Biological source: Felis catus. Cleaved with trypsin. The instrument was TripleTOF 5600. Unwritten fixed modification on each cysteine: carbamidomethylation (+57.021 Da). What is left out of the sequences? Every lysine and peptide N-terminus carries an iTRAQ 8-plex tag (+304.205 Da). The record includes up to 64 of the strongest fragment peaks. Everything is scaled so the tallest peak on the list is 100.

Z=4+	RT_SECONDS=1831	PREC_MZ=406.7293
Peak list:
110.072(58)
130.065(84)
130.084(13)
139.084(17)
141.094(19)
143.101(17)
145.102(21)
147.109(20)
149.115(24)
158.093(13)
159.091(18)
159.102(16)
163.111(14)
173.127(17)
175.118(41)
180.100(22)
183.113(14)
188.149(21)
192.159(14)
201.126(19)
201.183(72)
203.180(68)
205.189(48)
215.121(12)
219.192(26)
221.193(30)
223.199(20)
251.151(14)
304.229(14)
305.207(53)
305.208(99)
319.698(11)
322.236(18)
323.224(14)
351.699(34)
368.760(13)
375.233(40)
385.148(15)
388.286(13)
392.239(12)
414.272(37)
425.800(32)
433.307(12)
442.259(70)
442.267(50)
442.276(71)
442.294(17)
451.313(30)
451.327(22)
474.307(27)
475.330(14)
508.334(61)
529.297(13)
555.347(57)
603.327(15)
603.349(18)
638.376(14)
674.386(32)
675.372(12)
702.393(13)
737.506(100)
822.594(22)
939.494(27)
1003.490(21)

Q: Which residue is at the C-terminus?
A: K, that is, lysine.

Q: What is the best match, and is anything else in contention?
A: HLM(ox)WDLGK
Estimated confidence: 98%

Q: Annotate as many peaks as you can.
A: 305.208 whole tag; 508.334 y2; 110.072 imm(H); 555.347 b2; 442.267 b1; 414.272 a1; 351.699 b3++; 674.386 a3; 451.313 y1; 939.494 b5-CH4SO; 1003.490 b5; 159.091 imm(W); 702.393 b3; 433.307 y1-H2O